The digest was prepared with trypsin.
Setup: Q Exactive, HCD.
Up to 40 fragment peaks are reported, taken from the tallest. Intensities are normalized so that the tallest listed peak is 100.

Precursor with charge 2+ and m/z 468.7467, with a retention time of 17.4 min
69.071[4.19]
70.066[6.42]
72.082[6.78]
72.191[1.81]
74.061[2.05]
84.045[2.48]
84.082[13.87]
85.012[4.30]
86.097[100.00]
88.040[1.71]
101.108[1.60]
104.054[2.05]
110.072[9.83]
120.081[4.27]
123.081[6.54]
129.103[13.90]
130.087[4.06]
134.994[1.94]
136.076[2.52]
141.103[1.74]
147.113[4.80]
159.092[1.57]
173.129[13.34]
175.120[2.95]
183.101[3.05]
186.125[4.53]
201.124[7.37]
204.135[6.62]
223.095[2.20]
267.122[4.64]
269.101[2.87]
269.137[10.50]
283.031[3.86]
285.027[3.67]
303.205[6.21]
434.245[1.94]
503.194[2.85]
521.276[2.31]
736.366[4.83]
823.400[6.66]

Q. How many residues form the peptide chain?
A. The peptide is 10 residues long.

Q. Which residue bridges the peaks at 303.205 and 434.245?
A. It works out to 131.040, which fits methionine (M) (residue mass 131.040).

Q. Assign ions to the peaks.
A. 147.113 -> y1 | 204.135 -> y2 | 303.205 -> y3 | 434.245 -> y4 | 521.276 -> y5 | 736.366 -> y8 | 823.400 -> y9 | 201.124 -> b2 | 129.103 -> y1-H2O | 130.087 -> y1-NH3 | 186.125 -> y2-H2O | 173.129 -> a2 | 72.082 -> imm(V) | 74.061 -> imm(T) | 84.082 -> imm(K-NH3) | 86.097 -> imm(L/I) | 101.108 -> imm(K) | 104.054 -> imm(M)

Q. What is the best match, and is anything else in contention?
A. ISGGTSMVGK (99%)

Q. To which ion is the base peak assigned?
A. The ion imm(L/I) accounts for m/z 86.097: the immonium ion of leucine or isoleucine.

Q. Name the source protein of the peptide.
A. 3-hydroxy-5-phosphonooxypentane-2,4-dione thiolase (fba, Q1Q2R8, Kuenenia stuttgartiensis), residues 76 to 85.